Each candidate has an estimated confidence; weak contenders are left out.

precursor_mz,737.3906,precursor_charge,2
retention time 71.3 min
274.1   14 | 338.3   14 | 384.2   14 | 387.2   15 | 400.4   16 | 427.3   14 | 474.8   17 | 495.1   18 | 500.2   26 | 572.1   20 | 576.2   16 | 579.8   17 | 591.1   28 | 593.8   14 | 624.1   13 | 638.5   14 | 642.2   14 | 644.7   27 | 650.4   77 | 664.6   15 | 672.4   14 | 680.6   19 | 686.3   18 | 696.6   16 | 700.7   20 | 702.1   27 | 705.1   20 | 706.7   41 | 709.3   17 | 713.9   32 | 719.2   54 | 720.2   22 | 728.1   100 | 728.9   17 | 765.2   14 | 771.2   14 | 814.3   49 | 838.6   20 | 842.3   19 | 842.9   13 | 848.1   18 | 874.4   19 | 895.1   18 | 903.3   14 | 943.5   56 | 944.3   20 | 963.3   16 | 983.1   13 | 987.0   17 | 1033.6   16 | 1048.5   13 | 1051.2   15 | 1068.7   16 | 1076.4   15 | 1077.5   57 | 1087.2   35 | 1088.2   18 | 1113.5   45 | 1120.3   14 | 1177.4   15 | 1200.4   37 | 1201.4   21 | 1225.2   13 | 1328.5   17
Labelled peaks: [(274.1, "y2"), (387.2, "y3"), (500.2, "y4"), (642.2, "b6-H2O"), (650.4, "y11++"), (728.1, "parent-H2O++"), (814.3, "y7"), (903.3, "b8"), (943.5, "y8"), (944.3, "y8 13C"), (1087.2, "b10"), (1088.2, "b10 13C"), (1113.5, "y10"), (1200.4, "b11"), (1201.4, "b11 13C")]
Candidate peptides:
#1 SSWGLENEALIVR [0.99]
PTMs: none
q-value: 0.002
Species: Mus musculus

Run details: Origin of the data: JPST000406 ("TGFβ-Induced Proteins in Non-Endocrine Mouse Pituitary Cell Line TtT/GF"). Origin (species): Mus musculus. The peptides come from proteins digested with trypsin. Mass spectrometer: LTQ Orbitrap. Fragments were measured at unit resolution, so match them within 0.5 m/z.